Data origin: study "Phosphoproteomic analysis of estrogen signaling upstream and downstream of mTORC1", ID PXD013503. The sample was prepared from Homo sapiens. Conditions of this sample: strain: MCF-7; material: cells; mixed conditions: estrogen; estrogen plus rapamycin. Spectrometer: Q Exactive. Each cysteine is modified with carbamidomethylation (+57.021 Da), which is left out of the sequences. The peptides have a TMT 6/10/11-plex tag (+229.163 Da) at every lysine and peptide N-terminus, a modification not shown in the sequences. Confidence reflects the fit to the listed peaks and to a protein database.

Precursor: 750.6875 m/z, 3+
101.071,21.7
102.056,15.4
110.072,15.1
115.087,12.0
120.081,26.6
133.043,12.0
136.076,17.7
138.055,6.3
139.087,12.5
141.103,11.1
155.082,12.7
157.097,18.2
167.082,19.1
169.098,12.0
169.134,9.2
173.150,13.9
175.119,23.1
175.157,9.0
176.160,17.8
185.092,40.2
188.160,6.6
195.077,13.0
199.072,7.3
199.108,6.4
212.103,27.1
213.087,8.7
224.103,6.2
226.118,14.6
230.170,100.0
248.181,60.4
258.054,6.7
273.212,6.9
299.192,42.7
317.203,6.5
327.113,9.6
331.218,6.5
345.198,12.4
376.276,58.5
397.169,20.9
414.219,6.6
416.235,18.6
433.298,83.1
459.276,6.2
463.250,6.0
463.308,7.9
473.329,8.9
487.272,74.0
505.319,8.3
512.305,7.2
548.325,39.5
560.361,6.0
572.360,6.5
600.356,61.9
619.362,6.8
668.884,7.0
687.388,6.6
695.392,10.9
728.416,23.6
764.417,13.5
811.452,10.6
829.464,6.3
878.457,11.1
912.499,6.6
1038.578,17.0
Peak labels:
- Q immonium, 101.071
- F immonium, 120.081
- C(cam) immonium, 133.043
- tag ion, 230.170
- a1, 317.203
- b1, 345.198
- y1, 376.276
- b2, 416.235
- y2, 433.298
- a3, 459.276
- b3, 487.272
- y3, 548.325
- a4, 572.360
- b4, 600.356
- y4, 695.392
- b5, 728.416
- y5-H3PO4, 764.417
- b6-H2O, 811.452
- b6, 829.464
- y6-H3PO4, 878.457
- b7-H2O, 912.499
Shortlist:
1. DAAIQTTPSCNS[Phospho]FDGK (75%)
2. DAAIQTT[Phospho]PSCNSFDGK (20%)
The fragments leave the site open.
Species: Homo sapiens